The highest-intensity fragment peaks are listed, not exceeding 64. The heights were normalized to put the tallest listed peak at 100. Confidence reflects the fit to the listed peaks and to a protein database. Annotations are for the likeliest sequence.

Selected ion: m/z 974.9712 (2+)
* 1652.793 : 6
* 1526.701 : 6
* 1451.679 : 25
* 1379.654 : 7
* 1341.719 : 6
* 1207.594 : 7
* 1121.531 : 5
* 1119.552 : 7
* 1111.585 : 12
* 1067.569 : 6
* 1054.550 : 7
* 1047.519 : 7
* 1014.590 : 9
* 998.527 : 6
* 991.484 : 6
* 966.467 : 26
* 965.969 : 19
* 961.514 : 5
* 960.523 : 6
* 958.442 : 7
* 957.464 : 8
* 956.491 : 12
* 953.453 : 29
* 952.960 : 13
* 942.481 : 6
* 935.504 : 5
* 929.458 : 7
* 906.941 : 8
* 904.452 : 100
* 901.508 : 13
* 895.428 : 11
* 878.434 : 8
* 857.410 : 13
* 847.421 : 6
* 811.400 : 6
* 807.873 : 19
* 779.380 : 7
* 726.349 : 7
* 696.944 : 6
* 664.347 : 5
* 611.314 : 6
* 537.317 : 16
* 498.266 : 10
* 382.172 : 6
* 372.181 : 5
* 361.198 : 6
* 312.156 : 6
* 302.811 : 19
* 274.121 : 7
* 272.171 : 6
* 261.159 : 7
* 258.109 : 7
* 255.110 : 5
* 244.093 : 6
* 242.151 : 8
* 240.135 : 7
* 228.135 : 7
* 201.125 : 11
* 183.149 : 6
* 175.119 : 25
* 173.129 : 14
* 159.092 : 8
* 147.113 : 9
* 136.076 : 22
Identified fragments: none made
Candidate sequences: no reliable match

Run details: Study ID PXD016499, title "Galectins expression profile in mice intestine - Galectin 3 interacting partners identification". The sample derives from Mus musculus. Conditions of this sample: strain: C57BL/6; material: jejunum enterocytes. Digestion enzyme: trypsin. Which fragmentation method? HCD.